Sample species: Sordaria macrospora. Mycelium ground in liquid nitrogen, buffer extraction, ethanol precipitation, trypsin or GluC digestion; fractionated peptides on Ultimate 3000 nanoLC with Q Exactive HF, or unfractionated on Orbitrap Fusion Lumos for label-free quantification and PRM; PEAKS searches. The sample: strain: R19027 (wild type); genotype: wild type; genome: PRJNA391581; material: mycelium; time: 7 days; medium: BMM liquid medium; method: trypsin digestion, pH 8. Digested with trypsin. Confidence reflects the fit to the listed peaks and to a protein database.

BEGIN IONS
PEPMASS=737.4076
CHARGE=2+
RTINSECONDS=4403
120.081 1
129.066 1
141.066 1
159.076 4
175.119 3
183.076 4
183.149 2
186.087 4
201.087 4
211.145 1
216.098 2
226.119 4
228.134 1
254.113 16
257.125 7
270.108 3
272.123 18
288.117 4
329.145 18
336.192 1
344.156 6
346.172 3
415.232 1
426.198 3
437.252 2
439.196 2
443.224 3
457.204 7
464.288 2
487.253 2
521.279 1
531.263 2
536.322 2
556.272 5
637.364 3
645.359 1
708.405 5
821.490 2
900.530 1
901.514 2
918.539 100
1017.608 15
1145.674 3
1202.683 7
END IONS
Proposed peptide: [Acetyl]-ASAGQVPIATVYVR (99%)
Modified residues: acetylation on the N-terminus
Elemental formula: C66H108N18O20
Precursor error: +1.3 ppm
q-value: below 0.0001
Protein: RRM domain-containing protein (SMACR_03799, A0A8S9A352)
Position in protein: 2-15
Taxon: Sordaria macrospora
Measured neutral mass: 1472.801 Da
Ion assignments:
918.539 → y8
329.145 → b4
272.123 → b3
254.113 → b3-H2O
1017.608 → y9
457.204 → b5
1202.683 → y11
257.125 → int. AGQ
344.156 → int. SAGQ
708.405 → y6
556.272 → b6
201.087 → b2
183.076 → b2-H2O
186.087 → int. GQ
159.076 → int. SA
175.119 → y1
637.364 → y5
1145.674 → y10
439.196 → b5-H2O
437.252 → y3
183.149 → int. PI-CO
216.098 → int. SAG
821.490 → y7
901.514 → y8-NH3
536.322 → y4
228.134 → int. QV
900.530 → y8-H2O
645.359 → int. PIATVY
211.145 → int. PI
141.066 → int. SA-H2O
129.066 → int. AG